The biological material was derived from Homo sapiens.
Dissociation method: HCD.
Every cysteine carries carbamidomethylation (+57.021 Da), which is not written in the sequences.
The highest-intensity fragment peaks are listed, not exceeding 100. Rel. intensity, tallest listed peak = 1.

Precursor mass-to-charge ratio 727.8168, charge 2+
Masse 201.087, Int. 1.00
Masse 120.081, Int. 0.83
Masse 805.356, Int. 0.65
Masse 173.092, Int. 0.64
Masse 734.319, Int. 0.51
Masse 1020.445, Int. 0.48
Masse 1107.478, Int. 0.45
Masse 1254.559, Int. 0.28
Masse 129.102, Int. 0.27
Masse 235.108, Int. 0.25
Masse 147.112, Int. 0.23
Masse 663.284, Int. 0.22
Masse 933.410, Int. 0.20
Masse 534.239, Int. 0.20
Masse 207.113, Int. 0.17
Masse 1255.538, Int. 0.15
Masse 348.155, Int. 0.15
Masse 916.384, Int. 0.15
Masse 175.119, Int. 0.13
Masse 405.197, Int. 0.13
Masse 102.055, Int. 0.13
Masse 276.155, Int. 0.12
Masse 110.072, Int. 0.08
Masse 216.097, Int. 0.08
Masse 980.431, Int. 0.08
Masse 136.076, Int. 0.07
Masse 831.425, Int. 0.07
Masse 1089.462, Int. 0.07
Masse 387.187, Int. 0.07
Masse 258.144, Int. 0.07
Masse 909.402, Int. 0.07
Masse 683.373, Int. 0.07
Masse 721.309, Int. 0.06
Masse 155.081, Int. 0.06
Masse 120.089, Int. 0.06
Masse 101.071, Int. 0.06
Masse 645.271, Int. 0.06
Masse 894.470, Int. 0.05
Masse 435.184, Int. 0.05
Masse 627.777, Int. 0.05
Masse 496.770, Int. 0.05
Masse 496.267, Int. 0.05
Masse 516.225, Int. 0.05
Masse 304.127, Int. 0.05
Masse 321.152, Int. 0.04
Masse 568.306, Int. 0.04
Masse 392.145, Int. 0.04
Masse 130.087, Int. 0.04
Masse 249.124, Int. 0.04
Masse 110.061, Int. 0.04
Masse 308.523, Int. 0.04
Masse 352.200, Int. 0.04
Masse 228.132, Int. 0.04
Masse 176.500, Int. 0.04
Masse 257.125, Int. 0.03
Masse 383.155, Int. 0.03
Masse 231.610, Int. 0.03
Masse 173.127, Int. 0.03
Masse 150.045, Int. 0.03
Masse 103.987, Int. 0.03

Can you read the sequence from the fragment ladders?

The precursor at m/z 727.8168, charge 2+, has a neutral mass of 1453.619 Da.

y-ion series, C-terminus onward, starting at 19.018 (water plus a proton):
y1 147.112: +128.094 = K
y2 276.155: +129.043 = E
y3 405.197: +129.042 = E
y4 534.239: +129.042 = E
y5 663.284: +129.045 = E
y6 734.319: +71.035 = A
y7 805.356: +71.037 = A
y8 933.410: +128.054 = Q
y9 1020.445: +87.035 = S
y10 1107.478: +87.033 = S
Subtract the last y ion from the whole peptide (MH+): 347.15 = an open gap

The b ladder begins at 1.007 (a proton) and is read from the N-terminus:
b2 201.087: +200.080 = perhaps A + E (order unknown)
b3 348.155: +147.068 = F
b4 435.184: +87.029 = S
b(n) 721.309: +286.125 = an open gap

From these steps alone: (200.080 Da)FSSQAAEEEEK.

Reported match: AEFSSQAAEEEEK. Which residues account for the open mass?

200.080: AE, 200.080 by calculation
Peptide mass: 1453.621 Da (calculated).

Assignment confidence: near certain, 99%
Fragment matches: {"Imm-Q": 101.071, "Imm-E": 102.055, "Imm-F": 120.081, "y1-H2O": 129.102, "y1-NH3": 130.087, "y1": 147.112, "a2": 173.092, "b2": 201.087, "internal-FS-CO": 207.113, "internal-SQ": 216.097, "internal-FS": 235.108, "y2-H2O": 258.144, "y2": 276.155, "b3": 348.155, "y3-H2O": 387.187, "y3": 405.197, "b4": 435.184, "y4-H2O": 516.225, "y4": 534.239, "y11 2+": 627.777, "y5-H2O": 645.271, "y5": 663.284, "b7": 721.309, "y6": 734.319, "y7": 805.356, "y8-NH3": 916.384, "y8": 933.410, "y9": 1020.445, "y10-H2O": 1089.462, "y10": 1107.478}